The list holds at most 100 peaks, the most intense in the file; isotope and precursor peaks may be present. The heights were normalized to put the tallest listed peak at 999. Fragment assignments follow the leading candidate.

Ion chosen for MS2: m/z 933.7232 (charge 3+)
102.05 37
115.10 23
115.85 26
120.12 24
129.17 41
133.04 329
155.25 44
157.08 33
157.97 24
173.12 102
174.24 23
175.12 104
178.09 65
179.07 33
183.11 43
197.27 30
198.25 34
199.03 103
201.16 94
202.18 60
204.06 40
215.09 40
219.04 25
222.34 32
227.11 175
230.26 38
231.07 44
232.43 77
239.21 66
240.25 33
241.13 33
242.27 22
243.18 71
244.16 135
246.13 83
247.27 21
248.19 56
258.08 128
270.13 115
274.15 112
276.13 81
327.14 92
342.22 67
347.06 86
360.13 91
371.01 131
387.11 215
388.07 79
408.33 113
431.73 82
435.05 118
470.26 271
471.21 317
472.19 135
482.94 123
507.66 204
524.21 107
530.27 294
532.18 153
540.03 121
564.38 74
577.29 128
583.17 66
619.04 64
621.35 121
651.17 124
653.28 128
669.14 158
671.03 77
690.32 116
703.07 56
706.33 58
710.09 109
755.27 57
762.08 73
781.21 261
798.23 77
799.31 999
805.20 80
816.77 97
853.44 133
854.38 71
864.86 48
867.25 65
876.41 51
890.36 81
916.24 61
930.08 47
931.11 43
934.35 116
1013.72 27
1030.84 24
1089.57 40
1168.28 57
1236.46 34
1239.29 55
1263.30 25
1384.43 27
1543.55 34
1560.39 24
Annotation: 435.05 -> y3 +C[Carbamidomethyl]QK, 577.29 -> y5 +AA, 690.32 -> y6 +L, 853.44 -> y7 +Y, 274.15 -> b2 +IC[Carbamidomethyl], 540.03 -> b4 +EH, 669.14 -> b5 +E, 530.27 -> b8(2+) +M[Oxidation]NE, 781.21 -> b12(2+), 258.08 -> y2-17, 798.23 -> b6-18, 1543.55 -> b12-17, 246.13 -> a2, 651.17 -> b5-18 or b10(2+), 854.38 -> y7 13C
Best hit: IC[Carbamidomethyl]EHEM[Oxidation]NEIEVC[Carbamidomethyl]PEC[Carbamidomethyl]YLAAC[Carbamidomethyl]QK [secure, 99%]
Modifications: carbamidomethylation on C2, oxidation on M6, carbamidomethylation on C12, carbamidomethylation on C15 and carbamidomethylation on C20
Molecular formula: C114H179N31O41S5
Monoisotopic mass: 2798.1478 Da
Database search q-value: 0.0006
Order taken from the database: I1-C2, E3-H4, M6-E8, I9-C12, P13-C15, C20-K22

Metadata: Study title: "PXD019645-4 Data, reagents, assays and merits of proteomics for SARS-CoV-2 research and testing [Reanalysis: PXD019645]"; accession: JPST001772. Proteins were digested with trypsin. These spectra were measured on Orbitrap Fusion Lumos. MS2 resolution: low (0.5 m/z tolerance).